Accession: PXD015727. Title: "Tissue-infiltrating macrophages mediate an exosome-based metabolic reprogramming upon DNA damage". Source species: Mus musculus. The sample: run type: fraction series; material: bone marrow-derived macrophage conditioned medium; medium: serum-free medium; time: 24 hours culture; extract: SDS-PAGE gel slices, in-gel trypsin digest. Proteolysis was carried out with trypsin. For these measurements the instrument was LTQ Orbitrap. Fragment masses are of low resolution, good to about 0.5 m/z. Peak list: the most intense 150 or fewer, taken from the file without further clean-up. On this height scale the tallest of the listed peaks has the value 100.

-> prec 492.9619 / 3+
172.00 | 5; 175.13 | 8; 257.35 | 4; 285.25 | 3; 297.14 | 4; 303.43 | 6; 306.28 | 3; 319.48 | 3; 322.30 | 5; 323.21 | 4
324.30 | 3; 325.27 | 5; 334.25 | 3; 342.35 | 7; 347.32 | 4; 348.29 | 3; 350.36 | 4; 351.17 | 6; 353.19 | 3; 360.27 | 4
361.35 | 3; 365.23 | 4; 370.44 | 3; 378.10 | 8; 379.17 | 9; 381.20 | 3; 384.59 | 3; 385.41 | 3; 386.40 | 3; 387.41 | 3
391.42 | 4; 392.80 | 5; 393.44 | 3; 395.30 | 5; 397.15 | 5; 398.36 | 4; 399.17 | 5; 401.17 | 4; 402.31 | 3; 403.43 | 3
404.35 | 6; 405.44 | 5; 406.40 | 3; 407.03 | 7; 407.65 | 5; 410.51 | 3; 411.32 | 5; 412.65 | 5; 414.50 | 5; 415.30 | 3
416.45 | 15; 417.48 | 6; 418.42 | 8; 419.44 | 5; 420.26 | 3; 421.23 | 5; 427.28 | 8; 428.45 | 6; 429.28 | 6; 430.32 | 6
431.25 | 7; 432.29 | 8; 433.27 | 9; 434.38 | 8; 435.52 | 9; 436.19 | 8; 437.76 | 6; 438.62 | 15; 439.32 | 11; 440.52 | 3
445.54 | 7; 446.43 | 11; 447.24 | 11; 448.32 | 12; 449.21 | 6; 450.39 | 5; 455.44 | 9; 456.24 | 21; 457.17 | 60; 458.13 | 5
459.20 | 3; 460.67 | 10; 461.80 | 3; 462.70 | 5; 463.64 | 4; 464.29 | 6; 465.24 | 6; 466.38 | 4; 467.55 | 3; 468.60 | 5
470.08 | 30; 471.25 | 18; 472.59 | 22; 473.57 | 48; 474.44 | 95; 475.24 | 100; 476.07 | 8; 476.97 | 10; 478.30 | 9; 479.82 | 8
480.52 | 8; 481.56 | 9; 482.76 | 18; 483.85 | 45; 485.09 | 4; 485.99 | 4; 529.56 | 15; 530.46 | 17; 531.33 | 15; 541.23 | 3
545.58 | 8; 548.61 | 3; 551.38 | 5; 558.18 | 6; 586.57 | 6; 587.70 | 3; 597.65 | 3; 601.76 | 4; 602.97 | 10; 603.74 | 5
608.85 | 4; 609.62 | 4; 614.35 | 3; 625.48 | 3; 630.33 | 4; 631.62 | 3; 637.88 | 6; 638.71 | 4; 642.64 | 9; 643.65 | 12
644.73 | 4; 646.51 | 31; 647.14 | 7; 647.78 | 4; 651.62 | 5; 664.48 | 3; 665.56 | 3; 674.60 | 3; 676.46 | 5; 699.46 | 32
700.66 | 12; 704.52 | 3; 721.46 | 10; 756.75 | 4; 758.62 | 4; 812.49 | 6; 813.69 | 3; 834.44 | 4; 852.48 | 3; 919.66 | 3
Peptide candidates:
* (+57.02)-KSDGIYIINLKR (probable, 85%)
* anything else (unlikely, 15%)
Modified residues: carbamidomethylation on the N-terminus
Calculated monoisotopic mass: 1475.8460 Da
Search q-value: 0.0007
Taxon: Mus musculus
Measured neutral mass: 1475.864 Da
Stretches of unproven order: D3-I5
Explained peaks: y1 at 175.13; y2 at 303.43; y3 at 416.45; y4 at 530.46; y5 at 643.65; y6++ at 379.17; y7 at 919.66; y7++ at 460.67; y10++ at 602.97; y11++ at 646.51; b6 at 721.46; b8++ at 474.44; y5 13C at 644.73